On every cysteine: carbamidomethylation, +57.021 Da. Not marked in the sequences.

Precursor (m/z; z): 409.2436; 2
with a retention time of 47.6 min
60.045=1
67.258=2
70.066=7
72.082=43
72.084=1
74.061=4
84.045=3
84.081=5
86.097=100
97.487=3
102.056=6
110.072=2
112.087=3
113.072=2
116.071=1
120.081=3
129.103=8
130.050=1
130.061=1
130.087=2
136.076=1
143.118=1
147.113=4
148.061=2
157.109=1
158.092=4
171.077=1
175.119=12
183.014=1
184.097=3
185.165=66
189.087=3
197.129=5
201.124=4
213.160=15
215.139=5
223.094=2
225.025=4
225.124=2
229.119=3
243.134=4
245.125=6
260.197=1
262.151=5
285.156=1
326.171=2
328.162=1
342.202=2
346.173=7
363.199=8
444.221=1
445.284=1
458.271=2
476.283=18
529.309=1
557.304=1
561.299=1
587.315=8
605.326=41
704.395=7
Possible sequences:
- LVELTSR 99%
Molecular formula: C35H64N10O12 | Intensity explained: 85% | Precursor neutral mass: 816.473 Da | Order not fixed by the main ion series: none
Fragment assignments: {"y1": 175.119, "y2": 262.151, "y3": 363.199, "y4": 476.283, "y5": 605.326, "y6": 704.395, "b2": 213.160, "b3": 342.202, "y1-18": 157.109, "y1-17": 158.092, "y2-17": 245.125, "y3-17": 346.173, "y4-18": 458.271, "y5-18": 587.315, "a2": 185.165, "int TS-18": 171.077, "int TS": 189.087, "int LT-18": 197.129, "int VE-28": 201.124, "int LT": 215.139, "int EL-18": 225.124, "int VE": 229.119, "int EL": 243.134, "immonium S": 60.045, "immonium V": 72.082, "immonium T": 74.061, "immonium E-18": 84.045, "immonium L/I": 86.097, "immonium E": 102.056, "immonium R-17": 112.087}

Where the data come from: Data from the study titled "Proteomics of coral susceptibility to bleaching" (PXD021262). The sample: organism: Montipora capitata; material: coral tissue and skeletal matrix. Protease: trypsin. Spectra were acquired by HCD fragmentation; the instrument was Q Exactive.